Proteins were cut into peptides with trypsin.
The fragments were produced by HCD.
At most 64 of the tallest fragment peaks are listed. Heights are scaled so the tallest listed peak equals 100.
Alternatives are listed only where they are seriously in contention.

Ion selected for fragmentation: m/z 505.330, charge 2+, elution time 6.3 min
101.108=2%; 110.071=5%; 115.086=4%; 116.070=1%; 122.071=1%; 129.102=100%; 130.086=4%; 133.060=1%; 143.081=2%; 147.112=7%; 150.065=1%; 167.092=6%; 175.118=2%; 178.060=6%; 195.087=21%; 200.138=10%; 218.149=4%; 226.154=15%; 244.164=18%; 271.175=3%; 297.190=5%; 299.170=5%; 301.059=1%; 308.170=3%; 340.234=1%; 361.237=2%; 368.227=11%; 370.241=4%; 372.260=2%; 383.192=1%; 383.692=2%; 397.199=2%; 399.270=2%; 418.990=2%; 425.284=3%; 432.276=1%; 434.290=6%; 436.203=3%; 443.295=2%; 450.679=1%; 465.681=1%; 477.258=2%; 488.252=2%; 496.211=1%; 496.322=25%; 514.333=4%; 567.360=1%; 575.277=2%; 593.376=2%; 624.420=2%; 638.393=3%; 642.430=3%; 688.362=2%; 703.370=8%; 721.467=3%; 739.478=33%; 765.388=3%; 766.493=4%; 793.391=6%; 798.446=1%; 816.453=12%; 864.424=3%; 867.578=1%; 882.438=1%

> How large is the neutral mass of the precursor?
By the relation M = (m/z − 1.00728) × 2, M is 1008.645 Da.

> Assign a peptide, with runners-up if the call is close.
1. AAKPKAAKPK: 99%

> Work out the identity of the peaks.
101.108 = imm(K), 115.086 = a2, 129.102 = y1-H2O, 130.086 = y1-NH3, 143.081 = b2, 147.112 = y1, 226.154 = y2-H2O, 244.164 = y2, 271.175 = b3, 297.190 = int AKP, 340.234 = a4, 368.227 = b4, 370.241 = y7^2, 372.260 = y3, 399.270 = int KAAK, 425.284 = y4-H2O, 432.276 = b9^2, 434.290 = y8^2, 443.295 = y4, 496.322 = b5, 514.333 = y5, 567.360 = b6, 593.376 = int PKAAKP, 638.393 = b7, 642.430 = y6, 739.478 = y7, 766.493 = b8, 867.578 = y8

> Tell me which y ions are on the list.
y1, y2, y3, y4, y5, y6, y7 and y8.

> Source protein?
Histone H1.5 (H1-5, P16401), residues 200 to 209.

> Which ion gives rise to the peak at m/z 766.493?
m/z 766.493 represents b8, namely the first 8 residues (AAKPKAAK), charge 1+.

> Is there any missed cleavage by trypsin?
1, after K5.